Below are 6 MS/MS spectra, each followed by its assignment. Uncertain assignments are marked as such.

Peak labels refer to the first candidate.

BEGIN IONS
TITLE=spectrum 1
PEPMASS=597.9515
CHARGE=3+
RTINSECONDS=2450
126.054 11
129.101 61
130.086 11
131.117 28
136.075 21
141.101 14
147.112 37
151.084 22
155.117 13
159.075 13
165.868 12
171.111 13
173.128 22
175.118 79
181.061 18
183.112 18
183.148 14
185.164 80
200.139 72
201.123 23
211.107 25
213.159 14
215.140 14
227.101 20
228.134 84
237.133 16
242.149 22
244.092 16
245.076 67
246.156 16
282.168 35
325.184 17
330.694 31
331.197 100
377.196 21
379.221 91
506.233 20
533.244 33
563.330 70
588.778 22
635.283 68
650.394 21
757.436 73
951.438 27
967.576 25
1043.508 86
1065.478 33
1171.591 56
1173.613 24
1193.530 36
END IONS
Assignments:
175.12	y1 +R
246.16	y2 +A
377.20	y3 +M
506.23	y4 +E
635.28	y5 +E
951.44	y7 +MK(cam)
1065.48	y8 +N
533.24	y8++
1193.53	y9 +Q
242.15	b2 +LQ
Leading candidate: LQDEIQNMK(cam)EEMAR
Probability: 70%

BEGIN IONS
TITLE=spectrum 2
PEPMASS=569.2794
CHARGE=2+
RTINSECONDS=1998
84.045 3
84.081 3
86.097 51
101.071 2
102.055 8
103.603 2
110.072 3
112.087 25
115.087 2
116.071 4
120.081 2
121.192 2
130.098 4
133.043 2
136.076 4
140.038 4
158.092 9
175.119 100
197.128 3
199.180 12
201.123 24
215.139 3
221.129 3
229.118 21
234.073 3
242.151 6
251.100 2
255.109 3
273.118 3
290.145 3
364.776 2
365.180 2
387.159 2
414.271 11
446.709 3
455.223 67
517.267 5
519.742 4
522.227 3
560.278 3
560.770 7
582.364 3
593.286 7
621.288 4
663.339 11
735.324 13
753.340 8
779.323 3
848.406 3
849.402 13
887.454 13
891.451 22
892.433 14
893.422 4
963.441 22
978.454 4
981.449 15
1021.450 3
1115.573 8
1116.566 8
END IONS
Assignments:
175.12	y1 +R
290.15	y2 +D
517.27	y4 +LN
887.45	y7 +LQE
519.74	y8++ +E(na)
251.10	b2 +VE(na)
621.29	b5 +LQE
848.41	b7 +LN
963.44	b8 +D
158.09	y1-NH3
273.12	y2-NH3
387.16	y3-NH3
1021.45	y8-NH3
593.29	a5
560.28	parent-H2O++
560.77	parent-NH3++
84.05	imm E-H2O
86.10	imm L/I
101.07	imm Q
102.06	imm E
112.09	imm R-NH3
Leading candidate: VELQELNDR, carrying a sodium ion in place of a proton (+21.982 Da) at an undetermined site
Probability: 90%

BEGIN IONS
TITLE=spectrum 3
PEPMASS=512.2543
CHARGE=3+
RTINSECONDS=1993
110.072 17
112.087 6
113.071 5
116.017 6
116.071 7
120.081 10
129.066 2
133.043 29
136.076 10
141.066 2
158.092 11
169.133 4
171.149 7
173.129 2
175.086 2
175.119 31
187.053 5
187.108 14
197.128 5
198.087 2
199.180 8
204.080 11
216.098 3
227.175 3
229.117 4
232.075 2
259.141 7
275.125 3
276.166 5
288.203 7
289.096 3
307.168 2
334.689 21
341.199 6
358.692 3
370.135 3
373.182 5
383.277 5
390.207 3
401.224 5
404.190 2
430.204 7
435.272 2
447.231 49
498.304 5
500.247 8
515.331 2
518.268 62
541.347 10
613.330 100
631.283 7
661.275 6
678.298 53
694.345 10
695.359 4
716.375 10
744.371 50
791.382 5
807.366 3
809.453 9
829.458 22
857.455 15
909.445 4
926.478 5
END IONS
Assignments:
175.12	y1 +R
276.17	y2 +T
390.21	y3 +N
447.23	y4 +G
518.27	y5 +A
678.30	y6 +C(cam)
791.38	y7 +L
383.28	b3 +IVR(me)
498.30	b4 +D
613.33	b5 +D
307.17	b5++
744.37	b6 +M
857.46	b7 +L
158.09	y1-NH3
259.14	y2-NH3
373.18	y3-NH3
430.20	y4-NH3
661.28	y6-NH3
716.38	a6
829.46	a7
129.07	internal AG
198.09	internal NT-H2O
204.08	internal C(cam)A-CO
216.10	internal NT
232.08	internal C(cam)A
289.10	internal C(cam)AG
500.25	internal VR(me)DD
112.09	imm R-NH3
133.04	imm C(cam)
Leading candidate: IVR(me)DDMLC(cam)AGNTR
Probability: 65%
Competing matches: IVRD(me)DMLC(cam)AGNTR 10%

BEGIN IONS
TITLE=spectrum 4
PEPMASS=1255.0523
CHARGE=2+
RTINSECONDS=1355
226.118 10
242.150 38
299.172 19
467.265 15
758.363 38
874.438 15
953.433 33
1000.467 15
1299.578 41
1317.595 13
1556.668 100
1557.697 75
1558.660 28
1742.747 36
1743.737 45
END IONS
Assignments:
758.36	y7
1000.47	y10 +NGA
1299.58	y13 +P(ox)GE
1556.67	y16 +P(ox)GS
1742.75	y18 +GE
953.43	b11
226.12	internal AGP
242.15	internal P(ox)K
299.17	internal GP(ox)K
467.27	internal PAGP(ox)K
1743.74	y18 isotope
Leading candidate: GDAGPAGP(ox)KGEP(ox)GSP(ox)GENGAP(ox)GQMGPR
Probability: 15%
Competing matches: GDAGP(ox)AGPKGEP(ox)GSP(ox)GENGAP(ox)GQMGPR 15%

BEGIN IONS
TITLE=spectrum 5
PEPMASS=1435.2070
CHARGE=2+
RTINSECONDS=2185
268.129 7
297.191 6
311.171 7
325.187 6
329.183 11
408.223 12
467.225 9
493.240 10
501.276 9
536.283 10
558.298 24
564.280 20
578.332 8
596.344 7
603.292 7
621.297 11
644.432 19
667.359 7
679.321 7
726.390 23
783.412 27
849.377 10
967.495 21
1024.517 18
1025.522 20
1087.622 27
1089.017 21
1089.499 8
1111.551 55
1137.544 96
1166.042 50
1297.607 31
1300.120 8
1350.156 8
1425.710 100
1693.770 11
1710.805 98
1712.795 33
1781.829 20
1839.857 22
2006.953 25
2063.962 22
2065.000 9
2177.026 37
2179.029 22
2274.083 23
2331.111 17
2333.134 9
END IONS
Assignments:
501.28	y5
558.30	y6 +G
726.39	y8 +PA
783.41	y9 +G
967.50	y11 +PS
1024.52	y12 +G
1111.55	y13 +S
1297.61	y15 +GE
1425.71	y16 +K
1710.81	y19 +P(ox)GD
1781.83	y20 +A
2006.95	y23 +PAG
2063.96	y24 +G
2177.03	y25 +P(ox)
1089.02	y25++
2274.08	y26 +P
1137.54	y26++
2331.11	y27 +G
1166.04	y27++
1350.16	y31++
329.18	b4
596.34	b7 +PIG
1693.77	y19-NH3
311.17	b4-H2O
408.22	b5-H2O
578.33	b7-H2O
268.13	internal GPP(ox)
325.19	internal GPIG
467.23	internal P(ox)GPAGA
493.24	internal PP(ox)GPAG
1025.52	y12 isotope
Leading candidate: GLTGPIGPP(ox)GPAGAP(ox)GDKGESGPSGPAGPTGAR
Probability: 70%

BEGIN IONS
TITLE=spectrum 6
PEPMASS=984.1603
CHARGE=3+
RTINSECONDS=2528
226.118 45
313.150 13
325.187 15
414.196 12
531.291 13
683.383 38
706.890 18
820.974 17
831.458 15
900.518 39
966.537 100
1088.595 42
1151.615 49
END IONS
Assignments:
683.38	y7
966.54	y10 +P(ox)GL
1151.62	y13 +GGA
313.15	b4
226.12	internal GPA
325.19	internal GPIG
414.20	internal P(ox)GDK
Leading candidate: GPTGPIGPP(ox)GPAGQP(ox)GDKGEGGAP(ox)GLP(ox)GIAGPR
Probability: 25%

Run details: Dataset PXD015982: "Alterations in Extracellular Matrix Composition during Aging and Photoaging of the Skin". The material is from Homo sapiens. The digest was prepared with trypsin. Analysis was carried out on LTQ Orbitrap Velos.